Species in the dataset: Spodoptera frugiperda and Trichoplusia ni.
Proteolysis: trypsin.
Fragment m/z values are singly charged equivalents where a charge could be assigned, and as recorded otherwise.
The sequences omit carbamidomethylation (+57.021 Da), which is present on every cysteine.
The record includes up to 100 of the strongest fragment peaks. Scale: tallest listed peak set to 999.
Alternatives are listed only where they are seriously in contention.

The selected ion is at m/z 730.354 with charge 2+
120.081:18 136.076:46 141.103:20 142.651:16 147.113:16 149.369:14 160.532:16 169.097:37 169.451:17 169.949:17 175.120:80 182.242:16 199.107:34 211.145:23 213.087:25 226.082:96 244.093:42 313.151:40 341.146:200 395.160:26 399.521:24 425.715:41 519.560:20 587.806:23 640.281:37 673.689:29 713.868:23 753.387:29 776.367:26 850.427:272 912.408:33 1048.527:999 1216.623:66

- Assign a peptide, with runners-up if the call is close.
  (+42.01)-SNPAPTPLFACSR (very high, 99%)

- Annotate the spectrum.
  y9 at 1048.527, y7 at 850.427, b3 at 341.146, b2-H2O at 226.082, y1 at 175.120, y11 at 1216.623, b2 at 244.093, y7^2 at 425.715, a3 at 313.151, internal PA at 169.097, internal PT at 199.107, b4-NH3 at 395.160, internal PL at 211.145, internal PA-CO at 141.103, immonium F at 120.081

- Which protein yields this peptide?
  Protein FAM76A isoform X1 (LOC113500895, A0A7E5WA88, Trichoplusia ni), residues 2 to 14.

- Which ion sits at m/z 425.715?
  The ion y7^2 gives the peak at m/z 425.715; it corresponds to the last 7 residues (PLFACSR), charge 2+.

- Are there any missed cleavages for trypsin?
  No missed cleavages.